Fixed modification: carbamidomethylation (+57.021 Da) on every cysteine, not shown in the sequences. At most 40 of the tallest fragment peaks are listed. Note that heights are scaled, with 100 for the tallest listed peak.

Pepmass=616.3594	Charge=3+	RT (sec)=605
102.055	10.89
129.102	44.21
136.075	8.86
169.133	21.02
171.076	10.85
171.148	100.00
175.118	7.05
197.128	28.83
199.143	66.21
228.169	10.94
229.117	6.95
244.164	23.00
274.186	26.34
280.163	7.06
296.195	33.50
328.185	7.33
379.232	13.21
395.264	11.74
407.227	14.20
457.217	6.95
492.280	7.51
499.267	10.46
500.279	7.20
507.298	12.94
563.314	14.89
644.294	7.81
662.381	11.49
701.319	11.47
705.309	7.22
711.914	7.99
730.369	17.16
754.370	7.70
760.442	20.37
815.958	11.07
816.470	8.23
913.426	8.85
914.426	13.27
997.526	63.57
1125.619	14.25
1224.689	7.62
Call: VVEPVVVKPAVTEQQPK (99%)
Mods: none
Calculated mass: 1846.0564 Da
Share of listed intensity explained: 79%
Bonds covered: 10 of 16
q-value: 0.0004
Source protein: Zipper-like domain-containing protein (zipA, Q54L07)
Stretches of unproven order: P9-V11, T12-E13, P16-K17
Fragment assignments:
y(2): 244.164
y(4): 500.279
y(6): 730.369
y(9): 997.526
y(9)^2: 499.267
y(10): 1125.619
y(10)^2: 563.314
y(11): 1224.689
y(12)^2: 662.381
y(13)^2: 711.914
y(14)^2: 760.442
y(14)^3: 507.298
b(2): 199.143
b(3): 328.185
y(1)-H2O: 129.102
y(15)-H2O^2: 815.958
b(4)-H2O: 407.227
a(2): 171.148
int PV-CO: 169.133
int PV: 197.128
int VK: 228.169
int VE: 229.117
int PVV: 296.195
int PVVV: 395.264
imm E: 102.055

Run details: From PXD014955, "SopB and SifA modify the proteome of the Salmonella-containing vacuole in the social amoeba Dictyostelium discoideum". The study covers Dictyostelium discoideum and Salmonella enterica subsp. enterica serovar Typhimurium str. 14028S. Sample details: fraction: gel slice 3. Protein cleavage by trypsin. Data were collected with HCD fragmentation on Q Exactive.